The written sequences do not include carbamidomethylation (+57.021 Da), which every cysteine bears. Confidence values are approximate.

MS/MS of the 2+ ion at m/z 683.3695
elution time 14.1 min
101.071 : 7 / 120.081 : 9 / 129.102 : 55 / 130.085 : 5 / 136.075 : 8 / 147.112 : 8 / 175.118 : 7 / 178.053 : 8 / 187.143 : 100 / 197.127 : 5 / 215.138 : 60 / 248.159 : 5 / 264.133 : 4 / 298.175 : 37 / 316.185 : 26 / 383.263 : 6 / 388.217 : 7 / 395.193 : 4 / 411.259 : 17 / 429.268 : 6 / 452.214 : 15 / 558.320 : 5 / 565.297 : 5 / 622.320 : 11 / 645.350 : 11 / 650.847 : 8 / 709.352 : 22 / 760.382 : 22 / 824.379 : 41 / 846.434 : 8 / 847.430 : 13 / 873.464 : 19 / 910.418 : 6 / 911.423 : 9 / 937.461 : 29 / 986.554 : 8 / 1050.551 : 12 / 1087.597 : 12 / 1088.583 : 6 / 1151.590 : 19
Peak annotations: 147.112 is y1 +K | 248.159 is y2 +T | 395.193 is y3 +M(ox) | 452.214 is y4 +G | 565.297 is y5 +I | 622.320 is y6 +G | 709.352 is y7 +S | 824.379 is y8 +D | 937.461 is y9 +I | 1050.551 is y10 +L | 1151.590 is y11 +T | 215.138 is b2 +TL | 316.185 is b3 +T | 429.268 is b4 +L | 129.102 is y1-H2O | 130.085 is y1-NH3 | 388.217 is y4-CH4SO | 558.320 is y6-CH4SO | 645.350 is y7-CH4SO | 760.382 is y8-CH4SO | 873.464 is y9-CH4SO | 986.554 is y10-CH4SO | 1087.597 is y11-CH4SO | 197.127 is b2-H2O | 298.175 is b3-H2O | 411.259 is b4-H2O | 187.143 is a2
Leading candidate: TLTLIDSGIGM(ox)TK (0.99)
Modifications: oxidation on M11
Elemental formula: C58H104N14O21S
Calculated mass: 1364.7221 Da
Precursor error: +1.7 ppm
Matched intensity: 85%
Cleavages seen: 11 of 12
Protein: Heat shock cognate 90 kDa protein (hspD, P54651)
Position in protein: 77-89
Neutral mass: 1364.724 Da

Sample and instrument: The study covers Dictyostelium discoideum and Salmonella enterica subsp. enterica serovar Typhimurium str. 14028S. Vacuole-enriched fractions run on NuPAGE 4-12% gel, each lane cut into 10 slices, reduced, alkylated, in-gel trypsin digestion, C18 desalting; nano-LC (EASY-nLC 1000, 15 cm C18, 30 min gradient) on Q Exactive Plus, DDA top-10 HCD. Sample conditions: fraction: gel slice 4. The proteins underwent trypsin digestion. Fragmentation was carried out by HCD.